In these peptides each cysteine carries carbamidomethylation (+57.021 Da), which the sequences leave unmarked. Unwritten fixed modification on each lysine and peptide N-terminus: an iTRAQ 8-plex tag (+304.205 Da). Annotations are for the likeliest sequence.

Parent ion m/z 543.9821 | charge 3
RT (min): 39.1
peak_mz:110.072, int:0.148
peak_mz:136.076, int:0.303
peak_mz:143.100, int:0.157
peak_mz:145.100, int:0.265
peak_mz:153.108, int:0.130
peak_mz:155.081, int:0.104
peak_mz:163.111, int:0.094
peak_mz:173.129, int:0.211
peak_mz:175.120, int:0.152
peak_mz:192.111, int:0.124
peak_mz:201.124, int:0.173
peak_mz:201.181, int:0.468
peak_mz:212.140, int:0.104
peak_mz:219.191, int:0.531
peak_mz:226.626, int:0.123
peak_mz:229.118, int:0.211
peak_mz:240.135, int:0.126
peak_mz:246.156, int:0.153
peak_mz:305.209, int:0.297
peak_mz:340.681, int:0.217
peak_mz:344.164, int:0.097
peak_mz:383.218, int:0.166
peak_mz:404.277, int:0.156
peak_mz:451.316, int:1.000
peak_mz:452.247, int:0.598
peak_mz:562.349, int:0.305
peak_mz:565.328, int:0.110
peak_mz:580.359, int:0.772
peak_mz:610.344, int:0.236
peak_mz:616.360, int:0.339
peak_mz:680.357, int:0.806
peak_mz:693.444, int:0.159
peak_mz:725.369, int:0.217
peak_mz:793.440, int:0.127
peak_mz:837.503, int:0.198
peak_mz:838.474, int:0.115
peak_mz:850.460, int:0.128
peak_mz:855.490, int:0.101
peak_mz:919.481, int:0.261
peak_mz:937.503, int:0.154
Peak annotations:
451.316: y1+ +K
580.359: y2+ +E
693.444: y3+ +L
837.503: y5+ +GS
452.247: b1+ +M[Oxidation]
565.328: b2+ +L
680.357: b3+ +D
793.440: b4+ +I
850.460: b5+ +G
937.503: b6+ +S
562.349: y2-H2O+
616.360: b3-CH4SO+
919.481: b6-H2O+
173.129: internal-SL-CO
201.124: internal-SL
229.118: internal-LD
Ranked matches:
#1 M[Oxidation]LDIGSLEK [almost certain]
Calculated monoisotopic mass: 1628.9269 Da
Matched intensity: 55%
Protein's organism: Penaeus vannamei
Measured neutral mass: 1628.924 Da
Residues whose order the peaks leave open: none

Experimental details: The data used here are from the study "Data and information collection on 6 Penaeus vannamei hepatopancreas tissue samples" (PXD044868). Organism of origin: Penaeus vannamei. Sample details: material: hepatopancreas; treatment: white spot syndrome virus infection; time: 12 h post infection. Proteins were cut into peptides with trypsin. Tandem mass spectra were obtained on Q Exactive HF.